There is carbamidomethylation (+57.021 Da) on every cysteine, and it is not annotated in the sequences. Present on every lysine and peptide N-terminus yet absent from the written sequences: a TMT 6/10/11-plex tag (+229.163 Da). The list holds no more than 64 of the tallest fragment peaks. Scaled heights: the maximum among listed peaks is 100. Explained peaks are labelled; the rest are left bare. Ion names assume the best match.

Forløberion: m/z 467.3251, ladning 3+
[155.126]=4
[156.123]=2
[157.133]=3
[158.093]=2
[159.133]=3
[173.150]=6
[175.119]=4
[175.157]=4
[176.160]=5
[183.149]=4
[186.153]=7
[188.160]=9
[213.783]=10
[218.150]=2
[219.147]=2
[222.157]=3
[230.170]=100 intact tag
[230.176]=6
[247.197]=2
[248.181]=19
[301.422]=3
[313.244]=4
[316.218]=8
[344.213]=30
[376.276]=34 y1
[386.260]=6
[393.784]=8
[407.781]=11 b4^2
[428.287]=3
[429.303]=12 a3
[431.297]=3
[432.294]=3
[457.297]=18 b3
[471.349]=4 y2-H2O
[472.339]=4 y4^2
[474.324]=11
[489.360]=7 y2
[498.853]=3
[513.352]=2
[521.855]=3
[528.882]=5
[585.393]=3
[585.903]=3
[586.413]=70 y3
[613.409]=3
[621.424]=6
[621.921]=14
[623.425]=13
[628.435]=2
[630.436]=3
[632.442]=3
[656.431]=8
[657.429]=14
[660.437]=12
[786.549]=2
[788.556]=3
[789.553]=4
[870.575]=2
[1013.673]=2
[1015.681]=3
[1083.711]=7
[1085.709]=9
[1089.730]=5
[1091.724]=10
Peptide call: VAGKPLK
ID confidence: outside chance, 30%
Next best: GGLPKLK (outside chance, 25%); other (uncertain, 45%)

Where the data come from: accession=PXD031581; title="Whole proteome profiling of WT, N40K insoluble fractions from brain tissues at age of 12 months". The origin of the sample is Mus musculus. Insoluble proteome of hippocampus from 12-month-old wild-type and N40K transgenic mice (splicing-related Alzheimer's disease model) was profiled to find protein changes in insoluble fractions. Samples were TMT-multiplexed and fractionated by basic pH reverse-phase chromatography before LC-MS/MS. Conditions of this sample: run type: fraction series; material: hippocampus; time: 12 months of age; extract: RIPA-insoluble fraction (8 M urea, 2% SDS); tmt mix: wild type and N40K transgenic; fraction: 36. The protein sample was treated with trypsin for digestion. MS2 spectra: HCD, acquired on Q Exactive HF.